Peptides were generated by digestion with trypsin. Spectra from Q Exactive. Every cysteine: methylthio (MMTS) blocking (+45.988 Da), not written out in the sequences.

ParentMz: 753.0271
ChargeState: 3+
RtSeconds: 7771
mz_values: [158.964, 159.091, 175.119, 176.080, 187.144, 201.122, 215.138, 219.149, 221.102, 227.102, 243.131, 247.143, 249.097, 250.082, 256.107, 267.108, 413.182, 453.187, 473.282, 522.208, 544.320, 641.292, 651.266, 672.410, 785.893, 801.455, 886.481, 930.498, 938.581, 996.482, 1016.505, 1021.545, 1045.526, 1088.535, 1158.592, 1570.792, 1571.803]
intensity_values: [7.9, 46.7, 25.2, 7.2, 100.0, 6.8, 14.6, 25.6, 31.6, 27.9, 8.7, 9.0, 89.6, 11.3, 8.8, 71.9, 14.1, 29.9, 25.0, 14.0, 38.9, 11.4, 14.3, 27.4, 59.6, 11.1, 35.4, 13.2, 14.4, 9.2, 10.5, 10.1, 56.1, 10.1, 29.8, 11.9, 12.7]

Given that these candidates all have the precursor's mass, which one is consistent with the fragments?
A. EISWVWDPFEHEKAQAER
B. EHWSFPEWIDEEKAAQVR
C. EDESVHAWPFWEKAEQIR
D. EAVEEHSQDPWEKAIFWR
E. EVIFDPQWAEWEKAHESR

B fits best. How many b and y ions does each candidate match? 2 for A, 11 for B, 1 for C, 1 for D and 1 for E.

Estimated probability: 0.99
Annotation: 249.10 is b2-H2O, 267.11 is b2, 785.89 is y13^2+, 1045.53 is y9, 159.09 is imm. W, 544.32 is y5, 453.19 is b3, 227.10 is internal PE, 672.41 is y6, 175.12 is y1, 473.28 is y4, 413.18 is internal PEW, 522.21 is b4-H2O, 930.50 is y8, 1571.80 is y13 13C, 1570.79 is y13, 641.29 is internal PEWID, 801.46 is y7